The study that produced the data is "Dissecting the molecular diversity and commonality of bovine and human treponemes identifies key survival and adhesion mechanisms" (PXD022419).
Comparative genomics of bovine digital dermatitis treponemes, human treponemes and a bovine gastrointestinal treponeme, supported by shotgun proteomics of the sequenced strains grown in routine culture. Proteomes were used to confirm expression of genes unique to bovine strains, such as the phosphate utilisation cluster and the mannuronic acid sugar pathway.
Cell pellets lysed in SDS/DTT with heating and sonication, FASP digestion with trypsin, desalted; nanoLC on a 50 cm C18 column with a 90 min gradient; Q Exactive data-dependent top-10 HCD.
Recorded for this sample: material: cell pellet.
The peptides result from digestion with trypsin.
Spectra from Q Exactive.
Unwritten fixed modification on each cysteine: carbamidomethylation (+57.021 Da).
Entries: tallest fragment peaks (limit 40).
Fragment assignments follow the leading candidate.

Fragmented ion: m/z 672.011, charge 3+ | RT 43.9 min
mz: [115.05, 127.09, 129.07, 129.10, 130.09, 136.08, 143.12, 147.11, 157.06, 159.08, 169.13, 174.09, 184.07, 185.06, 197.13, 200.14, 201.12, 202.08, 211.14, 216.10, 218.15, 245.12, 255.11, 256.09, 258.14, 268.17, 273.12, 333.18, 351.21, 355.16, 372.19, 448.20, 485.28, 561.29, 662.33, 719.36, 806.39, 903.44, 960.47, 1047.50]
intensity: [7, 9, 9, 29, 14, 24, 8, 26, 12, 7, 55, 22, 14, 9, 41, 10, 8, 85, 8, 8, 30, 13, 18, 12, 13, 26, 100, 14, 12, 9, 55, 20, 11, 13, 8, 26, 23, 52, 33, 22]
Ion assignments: 273.12 = b3; 202.08 = b2; 169.13 = internal PV-CO; 372.19 = b4; 903.44 = y9; 197.13 = internal PV; 960.47 = y10; 218.15 = y2; 129.10 = y1-H2O; 719.36 = y7; 147.11 = y1; 268.17 = internal PVA; 806.39 = y8; 1047.50 = y11; 174.09 = a2; 448.20 = y4; 255.11 = b3-H2O; 130.09 = y1-NH3; 333.18 = y3; 184.07 = b2-H2O; 258.14 = internal SAV; 245.12 = a3; 561.29 = y5; 256.09 = b3-NH3; 485.28 = b5; 200.14 = y2-H2O; 355.16 = b4-NH3; 185.06 = b2-NH3; 201.12 = y2-NH3; 216.10 = internal TN; 662.33 = y6; 211.14 = internal IP; 159.08 = internal SA
Best hit: NSAVIPVATNSGPSGTLDDAK, probability 99%
PTMs: none | Molecular formula: C84H140N24O33 | Theoretical neutral mass: 2013.0015 Da | Backbone bonds with an ion: 15 of 20 | Protein: Phosphate/phosphite/phosphonate ABC transporter, periplasmic binding protein (HMPREF9195_00024, A0AA87TFY4) | Location: 115-135